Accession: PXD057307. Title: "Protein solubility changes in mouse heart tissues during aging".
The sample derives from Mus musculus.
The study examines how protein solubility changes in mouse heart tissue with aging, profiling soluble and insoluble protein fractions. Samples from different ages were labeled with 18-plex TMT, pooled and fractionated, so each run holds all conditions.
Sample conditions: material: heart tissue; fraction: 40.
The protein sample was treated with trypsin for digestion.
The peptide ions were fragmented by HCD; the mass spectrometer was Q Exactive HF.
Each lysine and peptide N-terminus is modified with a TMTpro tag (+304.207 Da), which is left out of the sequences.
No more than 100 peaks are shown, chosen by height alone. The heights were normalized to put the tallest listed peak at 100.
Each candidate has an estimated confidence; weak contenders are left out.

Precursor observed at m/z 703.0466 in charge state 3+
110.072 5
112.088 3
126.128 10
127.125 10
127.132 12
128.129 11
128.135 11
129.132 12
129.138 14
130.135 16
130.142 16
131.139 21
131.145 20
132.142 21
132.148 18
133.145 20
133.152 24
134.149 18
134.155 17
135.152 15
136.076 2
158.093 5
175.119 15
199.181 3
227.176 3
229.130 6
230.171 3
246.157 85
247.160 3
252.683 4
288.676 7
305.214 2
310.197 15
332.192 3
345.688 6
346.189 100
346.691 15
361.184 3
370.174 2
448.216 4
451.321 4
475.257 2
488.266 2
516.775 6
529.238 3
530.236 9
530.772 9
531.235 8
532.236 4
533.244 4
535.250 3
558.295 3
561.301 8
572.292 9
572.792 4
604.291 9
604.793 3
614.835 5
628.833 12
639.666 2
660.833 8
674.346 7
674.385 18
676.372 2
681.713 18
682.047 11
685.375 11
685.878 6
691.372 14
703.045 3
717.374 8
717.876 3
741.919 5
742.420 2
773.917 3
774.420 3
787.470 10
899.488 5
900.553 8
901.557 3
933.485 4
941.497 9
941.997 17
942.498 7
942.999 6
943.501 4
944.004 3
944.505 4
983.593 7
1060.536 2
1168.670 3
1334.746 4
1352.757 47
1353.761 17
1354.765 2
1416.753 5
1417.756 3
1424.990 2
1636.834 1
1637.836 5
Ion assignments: {"175.119": "y1", "246.157": "y2", "361.184": "y3", "448.216": "y4", "561.301": "y5", "674.385": "y6", "787.470": "y7", "900.553": "y8", "1416.753": "y13", "288.676": "b2(2+)", "691.372": "b3", "346.189": "b3(2+)", "1060.536": "b7", "530.772": "b7(2+)", "604.291": "b8(2+)", "660.833": "b9(2+)", "717.374": "b10(2+)", "773.917": "b11(2+)", "158.093": "y1-NH3", "229.130": "y2-NH3", "983.593": "y9-CH4SO", "1168.670": "y11-CH4SO", "1352.757": "y13-CH4SO", "674.346": "b3-NH3", "681.713": "p-CH4SO(3+)", "703.045": "p(3+)", "199.181": "int LL-CO", "227.176": "int LL", "370.174": "int PSGQ", "112.088": "immonium R-NH3", "305.214": "tag ion", "126.128": "reporter", "127.125": "reporter", "127.132": "reporter", "128.129": "reporter", "128.135": "reporter", "129.132": "reporter", "129.138": "reporter", "130.135": "reporter", "130.142": "reporter", "131.139": "reporter", "131.145": "reporter", "132.142": "reporter", "132.148": "reporter", "133.145": "reporter", "133.152": "reporter", "134.149": "reporter", "134.155": "reporter", "135.152": "reporter", "247.160": "y2 iso1", "346.691": "b3(2+) iso1", "604.793": "b8(2+) iso1", "682.047": "p-CH4SO(3+) iso1", "717.876": "b10(2+) iso1", "774.420": "b11(2+) iso1", "901.557": "y8 iso1", "1353.761": "y13-CH4SO iso1", "1354.765": "y13-CH4SO iso2", "1417.756": "y13 iso1"}
Possible identities:
  RDDPSGQM(+15.99)LLLLSDAR	very high, 99%
Modified residues: oxidation on M8; Elemental formula: C82[13C]7H152N24[15N]2O30S; Intensity explained: 78%; Bonds covered: 11 of 15; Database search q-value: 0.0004; Protein: Plectin (Plec, Q9QXS1); Position in protein: 4010-4025; Protein's organism: Mus musculus; Order not shown by the fragments: R1-D2, P4-Q7